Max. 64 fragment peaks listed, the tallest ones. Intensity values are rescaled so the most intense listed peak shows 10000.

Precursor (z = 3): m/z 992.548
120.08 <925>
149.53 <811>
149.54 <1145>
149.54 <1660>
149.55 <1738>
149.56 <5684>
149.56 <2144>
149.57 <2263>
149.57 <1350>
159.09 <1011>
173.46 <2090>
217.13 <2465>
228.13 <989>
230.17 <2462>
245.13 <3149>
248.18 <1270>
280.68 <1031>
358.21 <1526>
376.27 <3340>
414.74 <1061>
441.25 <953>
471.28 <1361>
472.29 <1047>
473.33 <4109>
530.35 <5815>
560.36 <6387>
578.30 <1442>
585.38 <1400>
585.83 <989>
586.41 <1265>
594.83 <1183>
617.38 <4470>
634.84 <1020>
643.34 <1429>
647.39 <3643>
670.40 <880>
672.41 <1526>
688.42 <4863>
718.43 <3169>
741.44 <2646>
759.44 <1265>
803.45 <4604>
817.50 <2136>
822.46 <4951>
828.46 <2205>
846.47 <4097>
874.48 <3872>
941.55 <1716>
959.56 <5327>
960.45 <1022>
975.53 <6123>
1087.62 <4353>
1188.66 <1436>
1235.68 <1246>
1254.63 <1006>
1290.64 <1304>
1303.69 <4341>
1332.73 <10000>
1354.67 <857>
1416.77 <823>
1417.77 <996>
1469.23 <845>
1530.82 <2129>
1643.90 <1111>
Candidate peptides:
- [+229.1629]-IELSSSLQTDINLPFITADASGPK[+229.1629] | almost certain
Mods: a TMT 6/10/11-plex tag on the N-terminus and a TMT 6/10/11-plex tag on K24
Monoisotopic mass: 2974.6269 Da
Explained intensity: 63%
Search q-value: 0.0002
Protein match: Iron-sulfur cluster biogenesis chaperone, mitochondrial (CTHT_0033740, G0S5V3)
Protein positions: 305-328
Neutral mass: 2974.622 Da
Residues the ladder does not order: I1-E2, F15-I16
Labelled peaks:
1332.73 → y11
975.53 → y8
530.35 → y3
959.56 → b7
688.42 → y5
803.45 → y6
617.38 → y4
1087.62 → b8
1303.69 → b10
473.33 → y2
846.47 → b6
874.48 → y7
376.27 → y1
245.13 → internal-PF
741.44 → b5-H2O
217.13 → internal-PF-CO
230.17 → cleaved tag
828.46 → b6-H2O
1530.82 → b12
941.55 → b7-H2O
358.21 → internal-LPF
672.41 → b4
1188.66 → b9
585.38 → b3
759.44 → b5
1235.68 → y10
1643.90 → b13
472.29 → b2
1417.77 → b11+i
228.13 → internal-IN
120.08 → imm F
670.40 → y5-H2O
1416.77 → b11

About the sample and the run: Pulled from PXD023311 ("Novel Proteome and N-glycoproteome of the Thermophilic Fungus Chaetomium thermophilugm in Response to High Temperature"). The biological source of the sample is Thermochaetoides thermophila. The sample: strain: CGMCC 3.17990; material: mycelium; medium: CCM medium; time: 3 days growth; temperature: 30, 50 and 55 °C mixed in one TMT set; fraction: 10. Digestion was done with trypsin. For these measurements the instrument was Q Exactive Plus and fragmentation was done by HCD.